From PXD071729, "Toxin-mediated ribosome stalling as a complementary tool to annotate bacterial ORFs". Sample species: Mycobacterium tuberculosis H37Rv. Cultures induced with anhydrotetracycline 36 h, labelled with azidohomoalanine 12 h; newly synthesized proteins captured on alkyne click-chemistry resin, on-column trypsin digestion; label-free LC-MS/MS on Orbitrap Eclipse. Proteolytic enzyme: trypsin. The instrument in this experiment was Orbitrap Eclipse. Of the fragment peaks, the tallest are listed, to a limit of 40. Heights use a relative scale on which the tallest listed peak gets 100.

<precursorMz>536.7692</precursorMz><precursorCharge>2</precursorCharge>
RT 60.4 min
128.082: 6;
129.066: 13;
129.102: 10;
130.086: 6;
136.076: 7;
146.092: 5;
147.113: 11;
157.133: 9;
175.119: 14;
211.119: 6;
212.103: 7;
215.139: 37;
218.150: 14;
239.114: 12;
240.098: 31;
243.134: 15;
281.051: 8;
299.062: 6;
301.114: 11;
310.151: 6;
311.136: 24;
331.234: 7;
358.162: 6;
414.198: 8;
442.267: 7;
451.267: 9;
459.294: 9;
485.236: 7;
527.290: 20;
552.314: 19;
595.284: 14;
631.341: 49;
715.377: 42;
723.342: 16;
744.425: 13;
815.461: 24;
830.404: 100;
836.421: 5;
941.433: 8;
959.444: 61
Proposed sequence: IEDYTYLR
Confidence: 99%
Modified residues: none | Elemental formula: C49H73N11O16 | Intensity explained: 47% | Backbone bonds with an ion: 6 of 7 | Protein: Haloalkane dehalogenase 1 (dhmA1, P9WMS3) | Protein's organism: Mycobacterium tuberculosis | Observed mass: 1071.524 Da | Stretches of unproven order: Y6-L7
Ion assignments:
- y(1), 175.119
- y(3), 451.267
- y(4), 552.314
- y(5), 715.377
- y(6), 830.404
- y(7), 959.444
- b(2), 243.134
- b(3), 358.162
- y(7)-H2O, 941.433
- a(2), 215.139
- Y immonium, 136.076